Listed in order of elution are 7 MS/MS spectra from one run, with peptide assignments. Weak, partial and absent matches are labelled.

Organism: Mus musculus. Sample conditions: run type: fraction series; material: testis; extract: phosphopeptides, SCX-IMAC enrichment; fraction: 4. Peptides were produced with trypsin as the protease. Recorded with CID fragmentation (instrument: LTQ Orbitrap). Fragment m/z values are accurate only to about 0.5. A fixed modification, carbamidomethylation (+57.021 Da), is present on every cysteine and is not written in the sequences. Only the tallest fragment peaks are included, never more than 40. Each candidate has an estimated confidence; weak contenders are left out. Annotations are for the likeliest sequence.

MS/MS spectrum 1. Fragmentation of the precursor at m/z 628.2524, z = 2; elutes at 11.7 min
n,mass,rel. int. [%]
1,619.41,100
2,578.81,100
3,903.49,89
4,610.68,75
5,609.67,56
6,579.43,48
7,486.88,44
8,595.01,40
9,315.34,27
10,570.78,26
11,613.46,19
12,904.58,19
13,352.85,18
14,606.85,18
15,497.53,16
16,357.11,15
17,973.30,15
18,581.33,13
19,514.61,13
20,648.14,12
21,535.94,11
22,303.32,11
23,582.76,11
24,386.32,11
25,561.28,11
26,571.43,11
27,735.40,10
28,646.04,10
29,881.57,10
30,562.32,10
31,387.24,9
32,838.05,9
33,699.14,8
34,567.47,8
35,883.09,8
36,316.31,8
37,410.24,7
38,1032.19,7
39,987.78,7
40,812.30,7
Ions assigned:
303.32 → y2+
486.88 → y9-H3PO4++
535.94 → y9++
561.28 → y4+
578.81 → precursor-H3PO4++
619.41 → precursor-H2O++
648.14 → y5+
735.40 → y6+
903.49 → y8+
904.58 → y8+ M+1
Putative peptide: GQS[Phospho]PASSEEQR
Reliability: high, 99%
Runners-up: none found
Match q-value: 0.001

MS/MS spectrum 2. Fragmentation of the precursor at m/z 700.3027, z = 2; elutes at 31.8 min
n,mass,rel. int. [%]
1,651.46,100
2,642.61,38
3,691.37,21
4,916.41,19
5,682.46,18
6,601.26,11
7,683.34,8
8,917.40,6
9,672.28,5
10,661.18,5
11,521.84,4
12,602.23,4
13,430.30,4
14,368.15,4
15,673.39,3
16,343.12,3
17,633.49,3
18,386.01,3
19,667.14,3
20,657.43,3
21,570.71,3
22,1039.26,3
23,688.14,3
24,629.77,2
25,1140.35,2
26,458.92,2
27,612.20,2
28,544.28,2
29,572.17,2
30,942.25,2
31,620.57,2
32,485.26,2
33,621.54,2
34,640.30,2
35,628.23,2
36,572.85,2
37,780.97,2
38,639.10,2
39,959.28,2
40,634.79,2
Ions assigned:
343.12 → y3+
386.01 → b5-H3PO4+
430.30 → y4+
458.92 → y9++
521.84 → y11-H3PO4++
544.28 → y5+
570.71 → y11++
572.17 → y12-H3PO4++
601.26 → y6+
602.23 → y6+ M+1
612.20 → y12-H2O++
651.46 → precursor-H3PO4++
672.28 → y7+
691.37 → precursor-H2O++
916.41 → y9+
917.40 → y9+ M+1
942.25 → a10+
959.28 → b11-H3PO4+
1039.26 → b11-H2O+
1140.35 → y11+
Putative peptide: TGTGS[Phospho]PFAGNSPAR
Reliability: high, 99%
Runners-up: none found
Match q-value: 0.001

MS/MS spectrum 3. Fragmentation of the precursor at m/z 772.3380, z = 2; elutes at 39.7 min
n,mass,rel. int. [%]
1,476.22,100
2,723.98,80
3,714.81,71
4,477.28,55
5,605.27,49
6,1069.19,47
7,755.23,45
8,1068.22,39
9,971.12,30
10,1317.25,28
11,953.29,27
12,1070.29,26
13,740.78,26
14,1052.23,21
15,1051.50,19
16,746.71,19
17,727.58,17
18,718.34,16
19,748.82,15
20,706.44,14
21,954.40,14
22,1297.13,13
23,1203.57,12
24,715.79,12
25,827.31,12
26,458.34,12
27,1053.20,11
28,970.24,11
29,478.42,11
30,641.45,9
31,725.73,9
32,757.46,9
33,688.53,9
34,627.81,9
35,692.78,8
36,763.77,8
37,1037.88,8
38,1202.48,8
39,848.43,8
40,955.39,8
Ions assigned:
476.22 → y4+
605.27 → y5+
706.44 → y12-H2O++
718.34 → y6+
970.24 → b9-H3PO4+
1051.50 → b9-NH3+
1068.22 → b9+
1202.48 → y10+
Putative peptide: NLNSS[Phospho]TELEPMTK
Reliability: low, 45%
Runners-up: NLNS[Phospho]STELEPMTK (very low, 25%); NLNSST[Phospho]ELEPMTK (very low, 15%)
Too few site-determining ions to place the modification firmly.

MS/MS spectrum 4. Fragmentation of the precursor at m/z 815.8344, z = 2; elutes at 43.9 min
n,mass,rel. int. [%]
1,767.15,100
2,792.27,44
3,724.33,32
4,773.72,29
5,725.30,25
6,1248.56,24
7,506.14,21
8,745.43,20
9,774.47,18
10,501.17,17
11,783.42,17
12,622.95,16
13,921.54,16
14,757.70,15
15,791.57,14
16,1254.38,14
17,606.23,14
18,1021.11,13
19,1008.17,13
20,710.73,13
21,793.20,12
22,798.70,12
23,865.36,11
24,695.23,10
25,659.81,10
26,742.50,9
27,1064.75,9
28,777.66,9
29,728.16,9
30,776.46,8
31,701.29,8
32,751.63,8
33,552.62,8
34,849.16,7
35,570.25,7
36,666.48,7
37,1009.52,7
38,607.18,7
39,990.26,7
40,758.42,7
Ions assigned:
501.17 → y4+
570.25 → y5-H3PO4+
606.23 → b5-NH3+
607.18 → b5-NH3+ M+1
622.95 → b5+
724.33 → y7-H3PO4+
767.15 → precursor-H3PO4++
792.27 → b6-NH3+
793.20 → b6-NH3+ M+1
990.26 → y8-H2O+
1008.17 → y8+
1254.38 → y10+
Putative peptide: YVNDMWPGS[Phospho]PQEK
Reliability: high, 99%
Runners-up: none found
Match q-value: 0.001

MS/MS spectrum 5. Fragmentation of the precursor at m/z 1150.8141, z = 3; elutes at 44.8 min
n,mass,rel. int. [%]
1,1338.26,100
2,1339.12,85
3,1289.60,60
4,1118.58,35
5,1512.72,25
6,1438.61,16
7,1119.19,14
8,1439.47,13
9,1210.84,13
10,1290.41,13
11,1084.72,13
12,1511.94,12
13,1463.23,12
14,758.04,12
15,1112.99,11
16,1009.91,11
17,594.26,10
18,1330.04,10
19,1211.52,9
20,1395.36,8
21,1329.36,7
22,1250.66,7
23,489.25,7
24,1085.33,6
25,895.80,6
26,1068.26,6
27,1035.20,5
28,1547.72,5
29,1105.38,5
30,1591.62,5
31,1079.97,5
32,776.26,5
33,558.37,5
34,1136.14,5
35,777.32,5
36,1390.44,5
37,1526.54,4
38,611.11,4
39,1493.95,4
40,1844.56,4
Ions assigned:
489.25 → y5+
558.37 → b6-H2O+
776.26 → b8+
1068.26 → y19++
1084.72 → y10+
1118.58 → precursor-H3PO4+++
1210.84 → y24++
1289.60 → y26++
1338.26 → y27++
1390.44 → y13-NH3+
1511.94 → y30++
Putative peptide: AAQSAFSIPSAGGGGGPYGS[Phospho]QDSVHSS[Phospho]PEDSVGAR
Reliability: very low, 20%
Runners-up: AAQSAFSIPSAGGGGGPYGSQDS[Phospho]VHSS[Phospho]PEDSVGAR (very low, 15%); AAQSAFSIPSAGGGGGPYGSQDSVHS[Phospho]S[Phospho]PEDSVGAR (very low, 15%); AAQSAFSIPSAGGGGGPY[Phospho]GSQDSVHSS[Phospho]PEDSVGAR (very low, 5%); other (low, 45%)
Too few site-determining ions to place the modification firmly.

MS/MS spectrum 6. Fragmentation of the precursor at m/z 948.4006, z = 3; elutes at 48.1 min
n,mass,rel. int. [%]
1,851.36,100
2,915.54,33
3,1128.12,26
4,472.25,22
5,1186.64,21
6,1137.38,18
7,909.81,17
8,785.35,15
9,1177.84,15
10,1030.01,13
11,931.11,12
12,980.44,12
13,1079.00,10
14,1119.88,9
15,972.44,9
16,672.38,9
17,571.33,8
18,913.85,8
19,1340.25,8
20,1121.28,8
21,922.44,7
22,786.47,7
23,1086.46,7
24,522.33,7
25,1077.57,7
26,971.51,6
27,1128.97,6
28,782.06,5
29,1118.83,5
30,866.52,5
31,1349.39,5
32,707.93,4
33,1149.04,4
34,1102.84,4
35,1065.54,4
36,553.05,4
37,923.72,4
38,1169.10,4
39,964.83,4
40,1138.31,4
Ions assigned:
472.25 → y4+
571.33 → y5+
672.38 → y6+
785.35 → y7+ or y14-H3PO4++
866.52 → y8-H2O+
980.44 → b17++
1030.01 → b18++
1077.57 → b19-H2O++
1086.46 → b19++
1102.84 → y19++
1128.12 → b20-H2O++
1177.84 → b21-H2O++ or b21-NH3++
1186.64 → b21++
1340.25 → b24-H2O++
Putative peptide: AEALS[Phospho]SLHGDDQDS[Phospho]EDEVLTVPEVK
Reliability: very low, 35%
Runners-up: AEALS[Phospho]S[Phospho]LHGDDQDSEDEVLTVPEVK (very low, 30%); AEALSS[Phospho]LHGDDQDS[Phospho]EDEVLTVPEVK (very low, 25%)
Too few site-determining ions to place the modification firmly.

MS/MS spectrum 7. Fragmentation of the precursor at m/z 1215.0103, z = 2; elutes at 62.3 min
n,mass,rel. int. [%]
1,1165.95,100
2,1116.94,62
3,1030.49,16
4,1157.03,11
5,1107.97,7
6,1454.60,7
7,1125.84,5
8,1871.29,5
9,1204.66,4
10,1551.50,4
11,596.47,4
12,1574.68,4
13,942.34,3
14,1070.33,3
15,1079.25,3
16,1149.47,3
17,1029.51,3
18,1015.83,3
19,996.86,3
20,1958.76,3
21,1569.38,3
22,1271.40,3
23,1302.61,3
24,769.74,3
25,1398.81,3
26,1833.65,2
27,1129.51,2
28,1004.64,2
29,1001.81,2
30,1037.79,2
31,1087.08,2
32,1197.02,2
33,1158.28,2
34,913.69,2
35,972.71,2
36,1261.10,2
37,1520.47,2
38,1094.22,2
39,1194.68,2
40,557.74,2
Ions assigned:
596.47 → b6+
1029.51 → y8+
1030.49 → y17-H3PO4++
1087.08 → y18-H3PO4++
1165.95 → precursor-H3PO4++
1271.40 → b11+
1302.61 → b12-H3PO4+
1551.50 → y12-H2O+
1833.65 → y14+
Putative peptide: TGIPRAPS[Phospho]S[Phospho]DEECFFDLLSK
Reliability: fairly high, 85%
Runners-up: other (very low, 15%)
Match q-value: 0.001